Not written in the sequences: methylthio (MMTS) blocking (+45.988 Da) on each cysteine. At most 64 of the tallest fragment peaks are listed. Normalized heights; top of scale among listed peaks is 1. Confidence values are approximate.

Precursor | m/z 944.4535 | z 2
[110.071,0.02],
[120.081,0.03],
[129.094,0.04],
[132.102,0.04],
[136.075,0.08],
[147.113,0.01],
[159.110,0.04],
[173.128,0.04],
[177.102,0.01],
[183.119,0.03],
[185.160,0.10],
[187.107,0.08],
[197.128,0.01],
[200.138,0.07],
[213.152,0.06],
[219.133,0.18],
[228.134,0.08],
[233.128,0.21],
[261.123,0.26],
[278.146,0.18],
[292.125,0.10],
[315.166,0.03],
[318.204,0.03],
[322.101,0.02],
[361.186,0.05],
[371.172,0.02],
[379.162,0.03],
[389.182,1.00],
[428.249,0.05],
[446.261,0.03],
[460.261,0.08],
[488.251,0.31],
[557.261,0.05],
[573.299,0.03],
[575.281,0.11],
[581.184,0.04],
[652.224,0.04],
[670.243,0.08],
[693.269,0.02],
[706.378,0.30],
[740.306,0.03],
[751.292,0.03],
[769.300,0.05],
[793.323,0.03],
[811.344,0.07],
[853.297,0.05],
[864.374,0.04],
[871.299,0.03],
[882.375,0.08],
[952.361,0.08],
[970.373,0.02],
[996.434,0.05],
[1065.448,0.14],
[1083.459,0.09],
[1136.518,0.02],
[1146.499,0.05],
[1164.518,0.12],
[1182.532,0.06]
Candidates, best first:
* YAGTLCRNGTVTESITR: strong
Monoisotopic mass: 1886.8979 Da
Precursor mass error: -2.9 ppm
Share of listed intensity explained: 25%
Bond coverage: 4 of 16
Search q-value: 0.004
Order not shown by the fragments: Y1-G3, T4-R7, N8-T10, T12-R17
Annotated peaks: 136.075 immonium Y, 292.125 b3, 488.251 b5-H2O, 706.378 y6, 811.344 b7, 1065.448 b10-H2O, 1083.459 b10, 1164.518 b11-H2O, 1182.532 b11

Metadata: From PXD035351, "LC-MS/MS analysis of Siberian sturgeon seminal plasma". The sample under study is from Acipenser baerii. Sample conditions: material: seminal plasma; treatment: LH-RH injection. The enzyme used for digestion was trypsin. Measured on Orbitrap Exploris 480.